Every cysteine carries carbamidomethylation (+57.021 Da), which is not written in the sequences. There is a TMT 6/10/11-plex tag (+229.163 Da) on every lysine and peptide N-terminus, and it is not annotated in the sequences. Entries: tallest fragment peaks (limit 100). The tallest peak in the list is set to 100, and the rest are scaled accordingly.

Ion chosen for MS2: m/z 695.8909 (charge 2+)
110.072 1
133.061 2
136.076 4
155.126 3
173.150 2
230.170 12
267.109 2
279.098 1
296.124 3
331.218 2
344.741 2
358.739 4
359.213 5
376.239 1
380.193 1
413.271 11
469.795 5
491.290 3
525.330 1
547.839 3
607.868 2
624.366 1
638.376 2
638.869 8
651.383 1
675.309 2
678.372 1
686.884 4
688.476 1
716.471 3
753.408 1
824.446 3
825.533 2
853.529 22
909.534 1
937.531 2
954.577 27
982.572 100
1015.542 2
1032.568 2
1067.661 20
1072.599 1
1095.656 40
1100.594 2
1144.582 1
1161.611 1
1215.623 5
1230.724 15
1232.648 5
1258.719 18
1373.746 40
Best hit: EKHEIYN
Reliability: 0.99
Modified residues: only the fixed ones
Chemical formula: C57[13C]8H101N13[15N]2O18
Calculated mass: 1389.7658 Da
Mass error: +1.0 ppm
Share of listed intensity explained: 72%
Protein: UPF0298 protein SAV1122 (SAV1122, P60416)
Protein positions: 78-84
Observed mass: 1389.767 Da
Residues whose order the peaks leave open: none
Peak annotations: 110.072 [imm. H], 133.061 [y(1)], 136.076 [imm. Y], 230.170 [whole tag], 267.109 [int(HE)], 279.098 [y(2)-NH3], 296.124 [y(2)], 331.218 [a(1)], 359.213 [b(1)], 380.193 [int(HEI)], 624.366 [int(KHE)], 675.309 [y(5)], 686.884 [parent-H2O++], 688.476 [a(2)], 716.471 [b(2)], 825.533 [a(3)], 853.529 [b(3)], 954.577 [a(4)], 982.572 [b(4)], 1015.542 [y(6)-NH3], 1032.568 [y(6)], 1067.661 [a(5)], 1095.656 [b(5)], 1230.724 [a(6)], 1258.719 [b(6)]

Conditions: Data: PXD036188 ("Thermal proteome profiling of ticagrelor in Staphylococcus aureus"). Sample species: Staphylococcus aureus. Experimental condition: tmt mix: ticagrelor doses and temperatures (2D thermal proteome profiling). Proteolysis was carried out with trypsin. The instrument in this experiment was Q Exactive.